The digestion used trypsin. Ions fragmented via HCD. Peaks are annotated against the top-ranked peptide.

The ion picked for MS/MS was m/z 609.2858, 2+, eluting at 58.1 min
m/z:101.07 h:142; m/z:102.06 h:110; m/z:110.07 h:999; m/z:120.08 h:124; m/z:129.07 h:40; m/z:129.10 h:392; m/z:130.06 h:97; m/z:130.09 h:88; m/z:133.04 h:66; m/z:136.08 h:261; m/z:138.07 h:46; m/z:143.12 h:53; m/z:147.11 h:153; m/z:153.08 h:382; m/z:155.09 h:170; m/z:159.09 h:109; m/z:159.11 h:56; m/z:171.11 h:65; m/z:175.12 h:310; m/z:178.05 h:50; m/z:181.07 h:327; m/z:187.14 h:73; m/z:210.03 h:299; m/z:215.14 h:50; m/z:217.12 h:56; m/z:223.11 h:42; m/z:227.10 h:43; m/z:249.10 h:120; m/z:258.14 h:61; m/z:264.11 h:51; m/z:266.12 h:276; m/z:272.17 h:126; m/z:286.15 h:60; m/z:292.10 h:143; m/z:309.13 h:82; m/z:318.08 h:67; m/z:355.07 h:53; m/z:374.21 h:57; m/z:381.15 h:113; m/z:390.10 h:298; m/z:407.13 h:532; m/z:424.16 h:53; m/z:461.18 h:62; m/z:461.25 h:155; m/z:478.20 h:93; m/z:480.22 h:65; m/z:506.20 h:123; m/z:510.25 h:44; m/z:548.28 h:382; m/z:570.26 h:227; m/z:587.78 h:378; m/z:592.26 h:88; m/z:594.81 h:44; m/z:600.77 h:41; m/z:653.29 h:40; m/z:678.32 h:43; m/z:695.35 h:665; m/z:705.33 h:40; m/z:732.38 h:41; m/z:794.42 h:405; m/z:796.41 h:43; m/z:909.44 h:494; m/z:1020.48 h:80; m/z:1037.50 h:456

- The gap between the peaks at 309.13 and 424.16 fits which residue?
  That is a gap of 115.03, so it matches aspartate (D) (residue mass 115.03).

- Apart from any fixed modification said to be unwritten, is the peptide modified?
  Yes. Modification entry: carbamylation on the N-terminus.

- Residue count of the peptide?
  It has 10 residues.

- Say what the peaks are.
  175.12,y1
374.21,y3
461.25,y4
548.28,y5
695.35,y6
794.42,y7
909.44,y8
1037.50,y9
181.07,b1
309.13,b2
424.16,b3
286.15,y2-17
678.32,y6-17
1020.48,y9-17
510.25,y9-18^2
292.10,b2-17
407.13,b3-17
506.20,b4-17
153.08,a1
600.77,parent-17^2
101.07,immonium Q
110.07,immonium H
120.08,immonium F

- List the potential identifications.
  (carb)-HQDVFSSAQR, probability 99%

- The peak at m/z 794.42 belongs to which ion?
  m/z 794.42, ion y7, the last 7 residues (VFSSAQR), charge 1+.

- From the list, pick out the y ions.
  y1, y3, y4, y5, y6, y7, y8 and y9.

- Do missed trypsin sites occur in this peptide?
  None were missed.